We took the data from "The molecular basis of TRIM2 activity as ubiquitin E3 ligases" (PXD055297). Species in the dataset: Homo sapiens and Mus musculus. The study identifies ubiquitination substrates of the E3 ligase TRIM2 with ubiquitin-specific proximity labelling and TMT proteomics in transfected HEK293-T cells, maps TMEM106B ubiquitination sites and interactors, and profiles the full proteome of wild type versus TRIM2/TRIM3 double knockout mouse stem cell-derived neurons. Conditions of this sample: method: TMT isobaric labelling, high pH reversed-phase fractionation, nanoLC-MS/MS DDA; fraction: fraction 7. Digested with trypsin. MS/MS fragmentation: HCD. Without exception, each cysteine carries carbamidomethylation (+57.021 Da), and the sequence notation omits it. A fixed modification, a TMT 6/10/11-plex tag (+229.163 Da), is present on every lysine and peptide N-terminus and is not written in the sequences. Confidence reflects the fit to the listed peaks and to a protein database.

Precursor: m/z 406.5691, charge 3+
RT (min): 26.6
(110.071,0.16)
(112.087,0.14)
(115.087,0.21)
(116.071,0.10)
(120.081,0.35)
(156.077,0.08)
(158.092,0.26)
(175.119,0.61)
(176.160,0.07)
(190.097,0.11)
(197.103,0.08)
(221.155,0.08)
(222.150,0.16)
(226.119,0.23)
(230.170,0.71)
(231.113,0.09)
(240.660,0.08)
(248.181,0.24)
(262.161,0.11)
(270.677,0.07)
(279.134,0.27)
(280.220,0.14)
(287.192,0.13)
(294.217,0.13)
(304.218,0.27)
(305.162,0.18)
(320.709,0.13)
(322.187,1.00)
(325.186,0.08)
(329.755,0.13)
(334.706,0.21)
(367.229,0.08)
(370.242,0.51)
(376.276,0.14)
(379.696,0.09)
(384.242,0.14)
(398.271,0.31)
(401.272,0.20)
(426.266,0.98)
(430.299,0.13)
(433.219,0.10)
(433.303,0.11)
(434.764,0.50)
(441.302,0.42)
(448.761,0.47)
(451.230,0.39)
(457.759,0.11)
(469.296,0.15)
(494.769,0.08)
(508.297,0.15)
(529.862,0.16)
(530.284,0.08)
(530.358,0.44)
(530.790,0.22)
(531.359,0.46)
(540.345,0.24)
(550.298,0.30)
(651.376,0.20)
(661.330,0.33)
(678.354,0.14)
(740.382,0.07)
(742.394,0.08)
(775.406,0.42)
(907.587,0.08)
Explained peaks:
y1	175.119
y2	322.187
y3	451.230
y3++	226.119
y4	550.298
y5	678.354
y6	775.406
b1	287.192
b2++	222.150
b3	540.345
b3++	270.677
b4++	334.706
b5++	384.242
b6++	448.761
y1-NH3	158.092
y2-NH3	305.162
y3-H2O	433.219
y5-NH3	661.330
y6-NH3++	379.696
b2-NH3	426.266
b3-NH3++	262.161
b4-NH3	651.376
PQV internal	325.186
imm(R-NH3)	112.087
imm(F)	120.081
tag ion	230.170
Plausible peptides:
  GRPQVEFR [0.99]
PTMs: only the fixed ones
Molecular formula: C51[13C]4H89N16[15N]O14
Calculated monoisotopic mass: 1216.6879 Da
Error: -2.0 ppm
Matched intensity: 54%
Bond coverage: 7 of 7
Observed mass: 1216.685 Da
Residues the ladder does not order: none